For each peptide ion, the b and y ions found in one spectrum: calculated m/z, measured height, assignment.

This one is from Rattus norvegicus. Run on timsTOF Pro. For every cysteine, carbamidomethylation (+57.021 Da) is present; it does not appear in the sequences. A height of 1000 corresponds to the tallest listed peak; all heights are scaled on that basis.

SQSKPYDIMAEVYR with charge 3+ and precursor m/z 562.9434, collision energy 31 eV
• 403.688 458 [b7^2+]
• 431.225 718 [b4]
• 437.251 1000 [y3]
• 566.293 969 [y4]
• 628.803 588 [y10^2+]
• 637.330 588 [y5]
• 736.366 702 [y12^2+]
• 768.371 412 [y6]
• 806.368 420 [b7]
• 919.452 725 [b8]
• 996.482 267 [y8]

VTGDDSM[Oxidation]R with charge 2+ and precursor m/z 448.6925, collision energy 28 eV
• 524.213 396 [y4]
• 575.231 255 [b6]
• 639.240 481 [y5]
• 696.262 1000 [y6]
• 797.309 755 [y7]

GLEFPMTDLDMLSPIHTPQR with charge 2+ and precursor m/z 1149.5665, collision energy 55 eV
• 300.155 951 [b3]
• 400.230 951 [y3]
• 544.277 741 [b5]
• 848.474 1000 [y7]
• 891.392 802 [b8]
• 935.506 568 [y8]
• 1004.476 111 [b9]
• 1119.503 161 [b10]
• 1179.630 778 [y10]

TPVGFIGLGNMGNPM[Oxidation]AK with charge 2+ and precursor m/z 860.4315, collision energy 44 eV
• 218.150 586 [y2]
• 298.176 971 [b3]
• 355.198 1000 [b4]
• 365.185 414 [y3]
• 462.238 596 [y4]
• 502.266 327 [b5]
• 576.281 586 [y5]
• 615.350 529 [b6]
• 633.302 327 [y6]
• 764.343 500 [y7]
• 785.456 433 [b8]
• 878.386 173 [y8]
• 935.407 586 [y9]
• 1048.491 414 [y10]
• 1105.513 567 [y11]
• 1218.597 519 [y12]
• 1258.625 96 [b13]
• 1521.755 327 [y15]

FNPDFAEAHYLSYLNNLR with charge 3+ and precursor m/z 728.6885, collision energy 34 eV
• 262.119 811 [b2]
• 629.373 599 [y5]
• 646.841 311 [y10^2+]
• 682.359 417 [y11^2+]
• 746.881 849 [y12^2+]
• 782.399 720 [y13^2+]
• 792.436 545 [y6]
• 855.934 553 [y14^2+]
• 879.468 523 [y7]
• 913.447 500 [y15^2+]
• 961.973 1000 [y16^2+]
• 992.552 485 [y8]
• 1292.675 432 [y10]

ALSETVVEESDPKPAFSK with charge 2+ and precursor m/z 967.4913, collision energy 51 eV
• 381.213 274 [y3]
• 452.250 231 [y4]
• 502.251 47 [b5]
• 549.303 396 [y5]
• 601.319 302 [b6]
• 677.398 231 [y6]
• 700.388 340 [b7]
• 774.451 1000 [y7]
• 829.430 236 [b8]
• 889.478 193 [y8]
• 976.510 377 [y9]
• 1105.552 113 [y10]
• 1160.532 283 [b11]
• 1234.595 255 [y11]
• 1333.663 198 [y12]

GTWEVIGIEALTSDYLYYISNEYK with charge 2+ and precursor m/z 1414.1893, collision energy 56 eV
• 640.294 703 [y5]
• 753.378 797 [y6]
• 856.456 1000 [b8]
• 916.441 766 [y7]
• 985.499 422 [b9]
• 1056.536 547 [b10]
• 1079.504 734 [y8]
• 1169.620 328 [b11]
• 1270.668 938 [b12]

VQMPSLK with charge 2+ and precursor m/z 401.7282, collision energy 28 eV
• 228.134 1000 [b2]
• 260.197 518 [y2]
• 347.229 386 [y3]
• 444.282 544 [y4]
• 575.322 658 [y5]
• 703.381 254 [y6]

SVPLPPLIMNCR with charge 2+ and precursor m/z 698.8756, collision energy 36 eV
• 284.160 1000 [b3]
• 397.245 211 [b4]
• 449.193 558 [y3]
• 580.233 578 [y4]
• 806.401 755 [y6]
• 903.454 340 [y7]
• 1000.507 292 [y8]
• 1113.591 231 [y9]
• 1210.644 245 [y10]

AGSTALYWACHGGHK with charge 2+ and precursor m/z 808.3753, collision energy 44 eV
• 317.146 569 [b4]
• 388.183 500 [b5]
• 398.215 569 [y4]
• 501.267 726 [b6]
• 535.274 294 [y5]
• 664.330 579 [b7]
• 695.304 304 [y6]
• 766.341 863 [y7]
• 850.409 196 [b8]
• 952.421 1000 [y8]
• 1081.477 608 [b10]
• 1115.484 461 [y9]
• 1228.568 206 [y10]
• 1469.638 373 [b14]

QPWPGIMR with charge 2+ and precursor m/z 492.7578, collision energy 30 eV
• 306.159 138 [y2]
• 412.198 95 [b3]
• 419.243 219 [y3]
• 476.265 399 [y4]
• 573.318 1000 [y5]
• 759.397 422 [y6]
• 856.450 135 [y7]

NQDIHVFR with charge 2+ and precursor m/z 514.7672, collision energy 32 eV
• 243.109 256 [b2]
• 322.187 212 [y2]
• 358.136 335 [b3]
• 421.256 512 [y3]
• 558.315 1000 [y4]
• 608.279 315 [b5]
• 671.399 507 [y5]
• 707.347 310 [b6]
• 786.426 453 [y6]
• 914.484 379 [y7]

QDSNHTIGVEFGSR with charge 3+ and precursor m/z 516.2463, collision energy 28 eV
• 262.151 952 [y2]
• 319.172 689 [y3]
• 342.141 990 [b6^2+]
• 445.168 573 [b4]
• 466.241 825 [y4]
• 595.283 718 [y5]
• 694.352 214 [y6]
• 709.837 806 [y13^2+]
• 751.373 903 [y7]
• 853.380 524 [b8]
• 864.457 592 [y8]
• 952.448 1000 [b9]
• 965.505 252 [y9]